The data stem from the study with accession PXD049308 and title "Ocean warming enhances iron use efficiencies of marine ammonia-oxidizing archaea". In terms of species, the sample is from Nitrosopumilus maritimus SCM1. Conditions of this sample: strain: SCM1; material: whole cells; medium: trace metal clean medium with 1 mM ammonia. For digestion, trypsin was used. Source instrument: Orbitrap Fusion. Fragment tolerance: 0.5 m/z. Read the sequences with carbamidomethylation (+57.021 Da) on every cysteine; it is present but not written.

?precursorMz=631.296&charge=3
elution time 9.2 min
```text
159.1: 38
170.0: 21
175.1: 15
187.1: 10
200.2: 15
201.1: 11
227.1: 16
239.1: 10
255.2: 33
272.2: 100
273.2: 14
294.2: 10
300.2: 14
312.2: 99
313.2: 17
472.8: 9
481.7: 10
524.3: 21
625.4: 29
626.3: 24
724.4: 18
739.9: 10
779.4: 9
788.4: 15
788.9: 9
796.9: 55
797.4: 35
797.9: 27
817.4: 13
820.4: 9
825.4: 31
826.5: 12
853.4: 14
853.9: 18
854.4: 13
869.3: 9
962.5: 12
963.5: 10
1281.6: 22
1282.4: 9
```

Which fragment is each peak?
175.1 [y1], 312.2 [y2], 524.3 [y4], 724.4 [y6], 825.4 [y7], 962.5 [y8], 481.7 [y8^2], 739.9 [y13^2], 796.9 [y14^2], 853.4 [y15^2], 300.2 [b2], 294.2 [y2-18], 472.8 [y8-18^2], 272.2 [a2], 159.1 [immonium W], 826.5 [y7 M+1]

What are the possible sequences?
WINNDDTAHTVTPDHR (very high, 99%)